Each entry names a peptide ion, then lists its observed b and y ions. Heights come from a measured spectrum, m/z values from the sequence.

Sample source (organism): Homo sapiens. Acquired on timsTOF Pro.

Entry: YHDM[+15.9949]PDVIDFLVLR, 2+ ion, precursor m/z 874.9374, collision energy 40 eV
288.203 533 y2
301.130 784 b2
387.271 503 y3
416.156 999 b3
500.355 548 y4
563.192 355 b4
647.424 274 y5
660.245 89 b5
762.451 303 y6
775.272 74 b6
874.340 178 b7
875.535 148 y7
974.603 163 y8
987.424 414 b8
1089.630 163 y9
1102.451 237 b9
1186.683 281 y10
1333.718 170 y11
1448.745 74 y12

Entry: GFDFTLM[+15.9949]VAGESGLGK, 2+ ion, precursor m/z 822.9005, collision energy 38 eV
204.134 484 y2
317.218 444 y3
320.124 525 b3
374.240 565 y4
461.272 494 y5
467.193 101 b4
568.240 272 b5
647.336 999 y7
681.324 656 b6
718.373 484 y8
817.441 696 y9
828.360 121 b7
927.428 464 b8
964.477 101 y10
1077.561 232 y11
1178.609 919 y12

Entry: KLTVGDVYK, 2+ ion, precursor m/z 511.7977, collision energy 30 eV
310.176 821 y2
409.245 848 y3
581.293 370 y5
614.351 329 b6
680.361 698 y6
713.419 588 b7
781.409 999 y7
894.493 150 y8

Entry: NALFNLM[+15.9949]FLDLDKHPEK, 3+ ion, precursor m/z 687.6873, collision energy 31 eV
276.155 422 y2
299.171 309 b3
373.208 677 y3
510.267 188 y4
547.796 375 y9^2
560.283 543 b5
638.362 275 y5
751.390 369 y12^2
753.389 309 y6
808.411 67 y13^2
820.402 315 b7
866.473 215 y7
881.945 476 y14^2
938.487 999 y15^2
974.006 322 y16^2
981.500 369 y8